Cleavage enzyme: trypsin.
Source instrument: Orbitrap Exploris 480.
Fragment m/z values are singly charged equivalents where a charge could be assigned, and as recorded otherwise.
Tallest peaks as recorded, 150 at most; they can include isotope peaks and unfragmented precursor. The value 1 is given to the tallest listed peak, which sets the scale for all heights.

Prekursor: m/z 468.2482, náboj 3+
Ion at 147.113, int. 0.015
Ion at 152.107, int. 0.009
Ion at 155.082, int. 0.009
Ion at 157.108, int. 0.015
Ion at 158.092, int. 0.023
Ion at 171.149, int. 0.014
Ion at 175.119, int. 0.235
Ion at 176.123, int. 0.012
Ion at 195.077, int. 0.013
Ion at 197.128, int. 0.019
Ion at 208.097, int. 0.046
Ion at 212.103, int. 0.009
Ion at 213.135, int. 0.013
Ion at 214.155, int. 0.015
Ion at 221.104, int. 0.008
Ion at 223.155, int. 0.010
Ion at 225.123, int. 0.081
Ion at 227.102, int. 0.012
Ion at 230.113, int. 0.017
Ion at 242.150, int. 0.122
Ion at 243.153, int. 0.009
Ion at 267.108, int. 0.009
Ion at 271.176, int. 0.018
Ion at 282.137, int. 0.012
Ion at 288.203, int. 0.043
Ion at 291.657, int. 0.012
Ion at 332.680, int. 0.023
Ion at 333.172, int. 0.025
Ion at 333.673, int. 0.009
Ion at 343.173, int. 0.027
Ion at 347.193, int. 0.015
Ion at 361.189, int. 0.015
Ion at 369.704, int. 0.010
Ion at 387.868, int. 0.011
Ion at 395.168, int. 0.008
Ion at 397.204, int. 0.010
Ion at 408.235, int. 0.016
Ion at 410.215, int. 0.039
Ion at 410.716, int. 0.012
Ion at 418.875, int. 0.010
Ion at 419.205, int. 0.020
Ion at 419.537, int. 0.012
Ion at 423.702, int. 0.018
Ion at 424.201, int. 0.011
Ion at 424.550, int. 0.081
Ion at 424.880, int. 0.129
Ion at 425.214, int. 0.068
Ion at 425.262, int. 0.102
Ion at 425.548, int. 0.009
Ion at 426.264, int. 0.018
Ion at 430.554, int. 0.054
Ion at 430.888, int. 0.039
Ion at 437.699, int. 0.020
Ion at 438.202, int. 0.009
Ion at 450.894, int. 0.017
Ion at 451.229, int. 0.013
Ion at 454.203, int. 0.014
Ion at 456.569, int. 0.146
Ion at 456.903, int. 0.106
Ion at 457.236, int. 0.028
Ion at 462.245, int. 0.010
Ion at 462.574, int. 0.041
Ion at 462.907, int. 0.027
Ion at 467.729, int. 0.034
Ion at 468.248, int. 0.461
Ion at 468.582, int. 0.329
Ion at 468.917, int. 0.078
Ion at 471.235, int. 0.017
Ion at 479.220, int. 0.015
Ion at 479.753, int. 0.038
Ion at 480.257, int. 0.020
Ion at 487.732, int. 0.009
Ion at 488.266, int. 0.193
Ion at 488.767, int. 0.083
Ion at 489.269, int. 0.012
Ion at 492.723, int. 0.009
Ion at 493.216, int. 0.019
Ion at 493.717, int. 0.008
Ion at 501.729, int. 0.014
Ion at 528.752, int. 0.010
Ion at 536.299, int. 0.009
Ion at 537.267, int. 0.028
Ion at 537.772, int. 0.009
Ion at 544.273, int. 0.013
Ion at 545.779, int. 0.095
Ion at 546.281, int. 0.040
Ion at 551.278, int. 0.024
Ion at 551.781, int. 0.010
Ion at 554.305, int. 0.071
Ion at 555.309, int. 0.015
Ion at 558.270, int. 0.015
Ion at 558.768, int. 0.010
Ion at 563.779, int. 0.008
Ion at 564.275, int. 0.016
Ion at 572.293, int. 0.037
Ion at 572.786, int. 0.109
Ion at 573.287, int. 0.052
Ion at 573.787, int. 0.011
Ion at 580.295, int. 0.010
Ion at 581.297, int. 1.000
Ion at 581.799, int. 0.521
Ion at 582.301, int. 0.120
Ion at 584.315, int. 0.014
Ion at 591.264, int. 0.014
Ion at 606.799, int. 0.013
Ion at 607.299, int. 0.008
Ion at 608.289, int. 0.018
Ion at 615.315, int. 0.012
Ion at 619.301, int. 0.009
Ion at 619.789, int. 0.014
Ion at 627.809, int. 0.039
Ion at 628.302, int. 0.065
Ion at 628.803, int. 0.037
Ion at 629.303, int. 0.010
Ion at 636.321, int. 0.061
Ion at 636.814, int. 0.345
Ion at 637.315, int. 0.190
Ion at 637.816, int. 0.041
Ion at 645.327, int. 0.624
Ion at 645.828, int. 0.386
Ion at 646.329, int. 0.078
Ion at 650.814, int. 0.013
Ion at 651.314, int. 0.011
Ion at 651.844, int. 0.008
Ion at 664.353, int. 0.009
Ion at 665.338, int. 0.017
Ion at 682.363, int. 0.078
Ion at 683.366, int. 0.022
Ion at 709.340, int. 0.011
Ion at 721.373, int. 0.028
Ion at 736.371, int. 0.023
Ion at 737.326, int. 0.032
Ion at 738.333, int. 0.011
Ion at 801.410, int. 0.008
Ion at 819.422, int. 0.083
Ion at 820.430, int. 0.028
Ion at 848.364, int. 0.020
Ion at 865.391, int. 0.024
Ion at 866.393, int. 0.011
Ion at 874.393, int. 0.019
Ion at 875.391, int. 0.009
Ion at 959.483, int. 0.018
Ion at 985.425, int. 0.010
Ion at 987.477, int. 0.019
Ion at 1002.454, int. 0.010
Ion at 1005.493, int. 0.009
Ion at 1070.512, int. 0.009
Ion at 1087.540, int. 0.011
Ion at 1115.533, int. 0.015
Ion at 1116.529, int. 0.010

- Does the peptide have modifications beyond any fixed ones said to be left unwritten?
  Nope.

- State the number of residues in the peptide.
  11 amino acid residues.

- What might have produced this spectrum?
  LQADRHQEHIR (confidence 0.99)

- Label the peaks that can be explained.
  - 157.11: y1-H2O
- 158.09: y1-NH3
- 175.12: y1
- 176.12: y1 iso1
- 213.14: y3^2
- 214.16: a2
- 225.12: b2-NH3
- 242.15: b2
- 243.15: b2 iso1
- 267.11: int(EH)
- 271.18: y2-NH3
- 288.20: y2
- 332.68: y5-H2O^2
- 333.17: y5-NH3^2
- 333.67: y5-NH3^2 iso1
- 343.17: int(ADR)
- 361.19: b6^2
- 387.87: y9^3
- 395.17: int(HQE)
- 408.24: y3-NH3
- 410.22: y6^2
- 410.72: y6^2 iso1
- 425.26: y3
- 426.26: y3 iso1
- 430.55: y10^3
- 430.89: y10^3 iso1
- 462.25: precursor-H2O^3
- 462.57: precursor-NH3^3
- 462.91: precursor-NH3^3 iso1
- 468.25: precursor^3
- 468.58: precursor^3 iso1
- 468.92: precursor^3 iso2
- 479.75: y7-NH3^2
- 480.26: y7-NH3^2 iso1
- 488.27: y7^2
- 488.77: y7^2 iso1
- 489.27: y7^2 iso2
- 536.30: y4-H2O
- 537.27: y8-NH3^2
- 537.77: y8-NH3^2 iso1
- 545.78: y8^2
- 546.28: y8^2 iso1
- 554.31: y4
- 555.31: y4 iso1
- 558.27: b9^2
- 558.77: b9^2 iso1
- 572.29: y9-H2O^2
- 572.79: y9-NH3^2
- 573.29: y9-NH3^2 iso1
- 573.79: y9-NH3^2 iso2
- 581.30: y9^2
- 581.80: y9^2 iso1
- 582.30: y9^2 iso2
- 584.32: b5
- 636.32: y10-H2O^2
- 636.81: y10-NH3^2
- 637.32: y10-NH3^2 iso1
- 637.82: y10-NH3^2 iso2
- 645.33: y10^2
- 645.83: y10^2 iso1
- 646.33: y10^2 iso2
- 664.35: y5-H2O
- 665.34: y5-NH3
- 682.36: y5
- 683.37: y5 iso1
- 721.37: b6
- 801.41: y6-H2O
- 819.42: y6
- 820.43: y6 iso1
- 1087.54: a9
- 1115.53: b9
- 1116.53: b9 iso1